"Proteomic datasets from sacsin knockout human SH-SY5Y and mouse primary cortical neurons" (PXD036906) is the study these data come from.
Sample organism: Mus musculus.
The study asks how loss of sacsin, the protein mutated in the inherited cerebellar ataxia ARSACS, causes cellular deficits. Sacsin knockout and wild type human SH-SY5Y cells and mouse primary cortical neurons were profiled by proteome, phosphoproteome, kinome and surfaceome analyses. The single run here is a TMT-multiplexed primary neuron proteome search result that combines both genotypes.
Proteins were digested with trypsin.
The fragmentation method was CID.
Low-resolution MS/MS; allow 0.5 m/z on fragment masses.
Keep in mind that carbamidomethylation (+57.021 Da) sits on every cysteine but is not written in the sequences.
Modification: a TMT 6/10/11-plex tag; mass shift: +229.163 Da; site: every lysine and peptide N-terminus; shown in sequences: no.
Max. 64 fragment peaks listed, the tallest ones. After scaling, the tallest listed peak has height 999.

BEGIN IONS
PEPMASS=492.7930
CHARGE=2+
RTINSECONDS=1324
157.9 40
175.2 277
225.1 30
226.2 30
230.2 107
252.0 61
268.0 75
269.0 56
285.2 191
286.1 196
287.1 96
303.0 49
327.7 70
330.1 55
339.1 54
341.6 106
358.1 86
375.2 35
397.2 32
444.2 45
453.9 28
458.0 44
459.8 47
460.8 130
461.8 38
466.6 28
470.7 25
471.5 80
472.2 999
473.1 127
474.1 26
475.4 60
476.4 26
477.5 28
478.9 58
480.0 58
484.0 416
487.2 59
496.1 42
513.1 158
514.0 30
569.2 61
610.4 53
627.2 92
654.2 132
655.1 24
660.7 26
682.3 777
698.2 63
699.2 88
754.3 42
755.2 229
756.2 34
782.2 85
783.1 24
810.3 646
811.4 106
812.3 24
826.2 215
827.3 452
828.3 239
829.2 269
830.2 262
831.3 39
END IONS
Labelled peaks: 175.2 = y1, 303.0 = y2, 513.1 = y4, 627.2 = y5, 698.2 = y6, 358.1 = b2, 472.2 = b3, 569.2 = b4, 682.3 = b5, 810.3 = b6, 157.9 = y1-NH3, 285.2 = y2-H2O, 286.1 = y2-NH3, 496.1 = y4-NH3, 330.1 = a2, 444.2 = a3, 484.0 = precursor-H2O²⁺, 473.1 = b3 iso1, 514.0 = y4 iso1, 811.4 = b6 iso1
Peptide matches:
- GANPLQR | 99%
Modifications: only the fixed ones
Elemental formula: C39[13C]4H74N13[15N]O12
Monoisotopic mass: 983.5715 Da
Intensity explained: 54%
Cleavages seen: 6 of 6
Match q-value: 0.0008
From protein: Mitochondrial disaggregase (Clpb, Q60649)
Location: 259-265
Species: Mus musculus
Stretches of unproven order: none